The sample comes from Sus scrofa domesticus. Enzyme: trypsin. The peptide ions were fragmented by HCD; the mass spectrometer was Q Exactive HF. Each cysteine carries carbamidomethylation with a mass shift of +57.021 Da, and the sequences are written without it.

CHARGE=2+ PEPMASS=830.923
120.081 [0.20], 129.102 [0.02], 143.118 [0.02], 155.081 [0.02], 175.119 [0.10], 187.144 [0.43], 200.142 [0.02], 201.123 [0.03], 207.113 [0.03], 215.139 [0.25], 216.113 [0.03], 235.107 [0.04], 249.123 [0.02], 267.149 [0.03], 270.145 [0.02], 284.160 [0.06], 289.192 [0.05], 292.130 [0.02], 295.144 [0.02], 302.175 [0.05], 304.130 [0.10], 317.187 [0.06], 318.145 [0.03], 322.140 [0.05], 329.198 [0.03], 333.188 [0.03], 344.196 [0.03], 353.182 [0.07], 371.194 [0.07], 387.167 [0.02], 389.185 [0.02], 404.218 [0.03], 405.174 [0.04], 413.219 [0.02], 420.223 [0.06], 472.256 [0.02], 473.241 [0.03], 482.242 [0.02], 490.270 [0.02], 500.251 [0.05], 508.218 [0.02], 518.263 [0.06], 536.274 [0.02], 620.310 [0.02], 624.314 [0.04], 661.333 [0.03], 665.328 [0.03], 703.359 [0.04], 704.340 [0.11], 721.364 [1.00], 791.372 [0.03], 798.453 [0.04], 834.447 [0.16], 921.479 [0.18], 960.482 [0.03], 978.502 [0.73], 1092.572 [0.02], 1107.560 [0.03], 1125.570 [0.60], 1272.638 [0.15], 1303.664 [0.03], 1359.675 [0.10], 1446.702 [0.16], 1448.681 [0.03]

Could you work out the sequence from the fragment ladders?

The 2+ precursor at m/z 830.923 corresponds to a neutral mass of 1659.831 Da.

y series, C-terminal end first, starting from the mass of water plus a proton (19.018):
y1 175.119: +156.101 = R
y3 333.188: +158.069 = a mass that would fit A + S, or G + T
y4 420.223: +87.035 = S
y6 624.314: +204.091 = a mass that would fit F + G
y7 721.364: +97.050 = P
y8 834.447: +113.083 = L/I
y9 921.479: +87.032 = S
y10 978.502: +57.023 = G
y11 1125.570: +147.068 = F
y12 1272.638: +147.068 = F
y13 1359.675: +87.037 = S
y14 1446.702: +87.027 = S
From the final y ion to the whole peptide (MH+): 214.14 = a mass that would fit L/I + T

In the b series, reading runs from the N-terminus and begins at a proton (1.007):
b2 215.139: +214.132 = a mass that would fit L/I + T
b3 302.175: +87.036 = S
b5 536.274: +234.099 = a mass that would fit A + Y, or F + S, or H + P

These steps get as far as <gap 214.132>SSFFGSLP<gap 204.091>S<gap 158.069>R, leaving the gaps open. Mass does not tell L from I, so L stands for either.

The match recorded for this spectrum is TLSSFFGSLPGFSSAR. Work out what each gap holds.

TL weighs 214.132, for the gap of 214.132.
GF weighs 204.090, for the gap of 204.091.
SA weighs 158.069, for the gap of 158.069.
Total: 1659.826 Da calculated, 1659.831 Da from the precursor.

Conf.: 0.99
Fragment assignments: Imm-F 120.081, internal-PG 155.081, y1 175.119, a2 187.144, internal-LS 201.123, internal-SF-CO 207.113, b2 215.139, internal-SF 235.107, internal-FF-CO 267.149, b3-H2O 284.160, internal-FGS 292.130, internal-FF 295.144, b3 302.175, internal-SSF-H2O 304.130, internal-SSF 322.140, y3 333.188, b4-H2O 371.194, internal-PGFS 389.185, y4 420.223, b5-H2O 518.263, b5 536.274, y6 624.314, b6-H2O 665.328, y7-H2O 703.359, y7-NH3 704.340, y7 721.364, y8 834.447, y9 921.479, y10-H2O 960.482, y10 978.502, y11-H2O 1107.560, y11 1125.570, y12 1272.638, y13 1359.675, y14 1446.702